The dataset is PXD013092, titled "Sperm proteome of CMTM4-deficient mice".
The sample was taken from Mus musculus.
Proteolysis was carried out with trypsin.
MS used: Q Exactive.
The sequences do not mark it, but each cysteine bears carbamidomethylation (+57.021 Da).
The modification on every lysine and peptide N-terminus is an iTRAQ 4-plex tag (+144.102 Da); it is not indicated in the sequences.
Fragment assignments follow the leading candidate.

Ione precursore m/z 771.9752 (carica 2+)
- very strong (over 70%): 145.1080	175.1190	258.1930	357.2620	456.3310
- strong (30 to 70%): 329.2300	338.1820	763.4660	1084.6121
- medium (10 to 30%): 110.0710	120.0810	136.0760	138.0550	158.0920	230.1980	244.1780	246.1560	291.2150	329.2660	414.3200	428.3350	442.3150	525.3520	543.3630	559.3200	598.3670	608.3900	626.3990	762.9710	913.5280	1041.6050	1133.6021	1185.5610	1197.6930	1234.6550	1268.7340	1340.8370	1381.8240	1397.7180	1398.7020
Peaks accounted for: 145.1080 (intact tag) | 158.0920 (y(1)-NH3) | 175.1190 (y(1)) | 230.1980 (a(1)) | 258.1930 (b(1)) | 329.2300 (b(2)) | 414.3200 (a(3)) | 442.3150 (b(3)) | 559.3200 (y(5)) | 598.3670 (b(5)-H2O) | 762.9710 (parent-H2O 2+) | 763.4660 (parent-NH3 2+) | 1084.6121 (y(10)-NH3) | 1197.6930 (y(11)-NH3) | 1268.7340 (y(12)-NH3)
Top hit: LAISSIVRPSSIR (fairly confident)
Mods: only the fixed ones; Formula: C65[13C]3H123N20[15N]O19; Backbone bonds with an ion: 5 of 12